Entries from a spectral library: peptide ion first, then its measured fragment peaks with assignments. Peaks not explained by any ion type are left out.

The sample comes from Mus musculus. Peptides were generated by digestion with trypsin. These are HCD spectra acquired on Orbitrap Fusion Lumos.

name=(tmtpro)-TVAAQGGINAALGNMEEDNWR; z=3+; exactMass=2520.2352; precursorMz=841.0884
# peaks
(158.092, 8) (y1-NH3) / (175.119, 25) (y1) / (186.087, 16) (int QG) / (228.133, 12) (int IN) / (285.155, 12) (int GIN) / (305.214, 16) (tag ion) /
(406.263, 11) (b1) / (475.242, 41) (y3) / (505.332, 12) (b2) / (576.367, 53) (b3) / (647.404, 38) (b4) / (775.466, 47) (b5) /
(832.486, 17) (b6) / (848.351, 20) (y6) / (889.508, 100) (b7) / (979.392, 13) (y7) / (1002.594, 15) (b8) / (1076.411, 13) (y8-NH3) /
(1093.436, 16) (y8) / (1150.462, 90) (y9) / (1246.518, 17) (y10-NH3) / (1263.538, 31) (y10) / (1334.578, 34) (y11) / (1519.667, 17) (y13)
Reliability: secure, 99%

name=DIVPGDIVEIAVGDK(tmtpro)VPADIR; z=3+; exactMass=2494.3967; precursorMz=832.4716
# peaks
(155.082, 5) (int PG) / (175.119, 19) (y1) / (201.124, 96) (a2) / (229.119, 64) (b2) / (270.109, 69) (int PGD) / (288.203, 100) (y2) /
(305.215, 6) (tag ion) / (328.188, 5) (b3) / (342.202, 5) (int IVE) / (383.193, 36) (int PGDI) / (454.267, 10) (a5) / (482.262, 15) (b5) /
(551.850, 16) (y7^2) / (571.321, 22) (y5) / (611.305, 20) (int PGDIVE) / (637.874, 15) (y9^2) / (670.389, 5) (y6) / (687.408, 15) (y10^2) /
(704.427, 8) (int VGDK(tmtpro)) / (722.927, 31) (y11^2) / (779.469, 18) (y12^2) / (843.991, 34) (y13^2) / (893.525, 28) (y14^2) / (950.068, 6) (y15^2) /
(1007.578, 4) (y16^2) / (1036.091, 5) (y17^2) / (1084.617, 24) (y18^2) / (1102.691, 8) (y7) / (1274.742, 19) (y9) / (1373.805, 7) (y10) /
(1444.850, 16) (y11) / (1557.933, 5) (y12) / (1686.963, 4) (y13)
Reliability: secure, 99%